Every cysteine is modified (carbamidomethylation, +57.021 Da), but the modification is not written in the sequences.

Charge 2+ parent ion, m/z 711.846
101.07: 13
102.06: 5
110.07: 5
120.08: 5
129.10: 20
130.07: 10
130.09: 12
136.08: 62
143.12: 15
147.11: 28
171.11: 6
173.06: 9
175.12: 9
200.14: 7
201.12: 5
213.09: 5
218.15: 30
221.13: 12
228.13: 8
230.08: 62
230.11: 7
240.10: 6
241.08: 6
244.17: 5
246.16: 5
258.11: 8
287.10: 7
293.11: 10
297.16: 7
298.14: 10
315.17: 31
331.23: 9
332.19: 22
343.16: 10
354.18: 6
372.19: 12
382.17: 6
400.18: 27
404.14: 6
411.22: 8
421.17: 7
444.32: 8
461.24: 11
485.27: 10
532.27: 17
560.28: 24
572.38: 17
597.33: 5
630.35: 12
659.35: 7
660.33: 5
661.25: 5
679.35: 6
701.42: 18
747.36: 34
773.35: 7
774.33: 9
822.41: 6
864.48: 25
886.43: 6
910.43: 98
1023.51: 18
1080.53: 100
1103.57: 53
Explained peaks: 147.11 [y1 +K], 332.19 [y3 +GQ], 461.24 [y4 +E], 532.27 [y5 +A], 660.33 [y6 +Q], 747.36 [y7 +S], 910.43 [y8 +Y], 1023.51 [y9 +I], 1080.53 [y10 +G], 173.06 [b2 +DG], 230.08 [b3 +G], 343.16 [b4 +I], 400.18 [b5 +G], 129.10 [y1-18], 130.09 [y1-17], 315.17 [y3-17], 382.17 [b5-18], 372.19 [a5], 143.12 [int. GI-28], 171.11 [int. GI], 228.13 [int. GGI], 240.10 [int. AEG-18], 258.11 [int. AEG], 101.07 [immonium Q], 102.06 [immonium E], 136.08 [immonium Y]
Potential peptides:
1. DGGIGIYSQAEGQK (confidence 99%)
Chemical formula: C60H95N17O23; Calculated mass: 1421.6787 Da; Cleavages seen: 11 of 13; Precursor neutral mass: 1421.677 Da; Residues the ladder does not order: D1-G2, G12-Q13

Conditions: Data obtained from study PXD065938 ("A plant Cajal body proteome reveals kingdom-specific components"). Species sampled: Nicotiana benthamiana. Recorded for this sample: material: leaf; extract: streptavidin-enriched biotinylated proteins; treatment: biotin labelling; method: Q Exactive HF, top7; pooled peak list. The enzyme used for digestion was trypsin. The peak lists were processed by MaxQuant, which moves fragments of known charge to their 1+ m/z.